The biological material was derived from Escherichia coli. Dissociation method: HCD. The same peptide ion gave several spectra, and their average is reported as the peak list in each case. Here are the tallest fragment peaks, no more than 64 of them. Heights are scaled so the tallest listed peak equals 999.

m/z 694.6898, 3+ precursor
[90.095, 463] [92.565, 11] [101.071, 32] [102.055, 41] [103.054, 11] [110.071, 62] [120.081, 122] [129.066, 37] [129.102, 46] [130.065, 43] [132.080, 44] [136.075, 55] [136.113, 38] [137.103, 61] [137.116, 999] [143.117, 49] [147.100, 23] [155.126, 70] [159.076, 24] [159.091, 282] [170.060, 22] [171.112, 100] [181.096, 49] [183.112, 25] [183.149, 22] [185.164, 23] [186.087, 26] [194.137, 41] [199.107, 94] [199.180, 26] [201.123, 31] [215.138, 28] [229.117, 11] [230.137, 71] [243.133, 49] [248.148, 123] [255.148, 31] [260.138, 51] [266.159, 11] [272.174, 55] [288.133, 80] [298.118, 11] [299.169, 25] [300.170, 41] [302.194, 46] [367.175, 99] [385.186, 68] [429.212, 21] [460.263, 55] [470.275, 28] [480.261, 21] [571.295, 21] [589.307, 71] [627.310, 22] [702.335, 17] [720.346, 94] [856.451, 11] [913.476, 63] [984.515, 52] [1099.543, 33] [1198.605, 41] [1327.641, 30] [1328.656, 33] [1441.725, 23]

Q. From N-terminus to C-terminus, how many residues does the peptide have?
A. The peptide is 18 residues long.

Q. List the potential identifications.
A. EKPTWLEVDAGK[Label:13C(6)15N(2)]MEGTFK[Label:13C(6)15N(2)] 0.99

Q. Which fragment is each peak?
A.
m/z 137.116: y1-H2O
m/z 159.091: Imm-W
m/z 120.081: Imm-F
m/z 367.175: PTW-H2O internal
m/z 720.346: y6
m/z 589.307: y5
m/z 155.126: y1
m/z 385.186: PTW internal
m/z 913.476: y8
m/z 460.263: y4
m/z 984.515: y9
m/z 302.194: y2
m/z 102.055: a1
m/z 1198.605: y11
m/z 1328.656: y12 iso1
m/z 1099.543: y10
m/z 1327.641: y12
m/z 627.310: PTWLE internal
m/z 571.295: y5-H2O
m/z 429.212: WLE internal
m/z 702.335: y6-H2O
m/z 856.451: y7

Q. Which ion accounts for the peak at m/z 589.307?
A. The peak at m/z 589.307 is the ion y5, which here means the last 5 residues (EGTFK), charge 1+.

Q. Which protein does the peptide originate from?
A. Small ribosomal subunit protein uS4 (rpsD, P0A7V8), residues 166 to 183.

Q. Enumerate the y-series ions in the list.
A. y1, y2, y4, y5, y6, y7, y8, y9, y10, y11 and y12.